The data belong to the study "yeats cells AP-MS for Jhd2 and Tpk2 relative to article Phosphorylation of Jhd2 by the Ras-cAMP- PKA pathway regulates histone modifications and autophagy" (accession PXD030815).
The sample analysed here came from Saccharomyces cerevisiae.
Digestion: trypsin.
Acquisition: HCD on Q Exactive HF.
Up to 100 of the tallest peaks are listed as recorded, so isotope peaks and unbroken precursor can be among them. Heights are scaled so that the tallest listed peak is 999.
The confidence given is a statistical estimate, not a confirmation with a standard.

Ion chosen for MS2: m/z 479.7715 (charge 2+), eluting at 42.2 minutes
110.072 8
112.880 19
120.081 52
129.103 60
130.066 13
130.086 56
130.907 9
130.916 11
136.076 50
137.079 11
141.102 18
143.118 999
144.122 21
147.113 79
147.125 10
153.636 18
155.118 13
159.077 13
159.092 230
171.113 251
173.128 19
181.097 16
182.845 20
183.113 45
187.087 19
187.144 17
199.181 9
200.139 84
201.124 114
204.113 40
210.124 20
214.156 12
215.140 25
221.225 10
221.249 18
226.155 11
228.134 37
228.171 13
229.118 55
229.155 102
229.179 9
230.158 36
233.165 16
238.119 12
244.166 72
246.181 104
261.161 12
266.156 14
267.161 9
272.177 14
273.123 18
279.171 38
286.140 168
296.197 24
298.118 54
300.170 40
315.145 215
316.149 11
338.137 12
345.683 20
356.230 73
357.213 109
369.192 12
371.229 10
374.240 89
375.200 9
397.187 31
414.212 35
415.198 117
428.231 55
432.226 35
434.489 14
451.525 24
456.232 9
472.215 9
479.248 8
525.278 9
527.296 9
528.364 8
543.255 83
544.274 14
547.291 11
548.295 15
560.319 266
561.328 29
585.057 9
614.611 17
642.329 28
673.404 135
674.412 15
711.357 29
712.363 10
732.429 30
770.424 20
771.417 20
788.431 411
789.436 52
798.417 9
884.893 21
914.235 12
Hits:
- GIDWIGAVK (99%)
PTMs: none; Chemical formula: C45H71N11O12; Calculated mass: 957.5284 Da; Mass error: +0.1 ppm; Matched intensity: 66%; Backbone bonds with an ion: 7 of 8; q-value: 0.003; Taxon: Saccharomyces cerevisiae; Neutral mass: 957.528 Da; Cleavage: one end was not made by the enzyme
Ion assignments: a2 143.12, y7 788.43, b2 171.11, W immonium 159.09, b3 286.14, y6 673.40, int(IDW) 415.20, int(ID-CO) 201.12, y4-NH3 357.21, y2 246.18, y2-NH3 229.16, y4 374.24, y1 147.11, y4-H2O 356.23, y5^2 244.17, y1-H2O 129.10, y1-NH3 130.09, int(ID) 229.12, int(WIGA) 428.23, y7 13C 789.44, int(WI) 300.17, int(GAV) 228.13, y2-NH3 13C 230.16, b6 642.33, a2 13C 144.12, y7-H2O 770.42, y6 13C 674.41, int(WI-CO) 272.18, y2-H2O 228.17, b4 472.22